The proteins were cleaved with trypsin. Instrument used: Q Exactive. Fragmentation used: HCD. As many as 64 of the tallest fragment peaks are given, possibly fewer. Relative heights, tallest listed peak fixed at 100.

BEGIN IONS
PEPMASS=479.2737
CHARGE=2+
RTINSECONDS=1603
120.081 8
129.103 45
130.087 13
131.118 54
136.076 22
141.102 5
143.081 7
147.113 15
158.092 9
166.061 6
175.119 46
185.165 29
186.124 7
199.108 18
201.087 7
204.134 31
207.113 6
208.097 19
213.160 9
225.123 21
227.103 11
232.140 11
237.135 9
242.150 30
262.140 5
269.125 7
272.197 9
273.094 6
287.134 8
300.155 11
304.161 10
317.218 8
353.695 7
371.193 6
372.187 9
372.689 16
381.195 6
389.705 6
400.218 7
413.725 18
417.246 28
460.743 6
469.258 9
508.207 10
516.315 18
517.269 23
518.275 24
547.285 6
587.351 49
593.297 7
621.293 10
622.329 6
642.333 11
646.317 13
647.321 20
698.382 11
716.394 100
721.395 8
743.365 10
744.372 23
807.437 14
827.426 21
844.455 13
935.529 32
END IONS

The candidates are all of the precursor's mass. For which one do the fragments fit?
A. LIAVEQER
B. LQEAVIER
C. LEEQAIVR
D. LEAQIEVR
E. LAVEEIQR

LQEAVIER, choice B.

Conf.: very high, 99%
Fragment assignments: 158.092 [y1-NH3]; 175.119 [y1]; 225.123 [b2-NH3]; 242.150 [b2]; 287.134 [y2-NH3]; 300.155 [int. EAV]; 304.161 [y2]; 371.193 [b3]; 400.218 [y3-NH3]; 413.725 [y7-H2O++]; 417.246 [y3]; 516.315 [y4]; 587.351 [y5]; 698.382 [y6-H2O]; 716.394 [y6]; 827.426 [y7-NH3]; 844.455 [y7]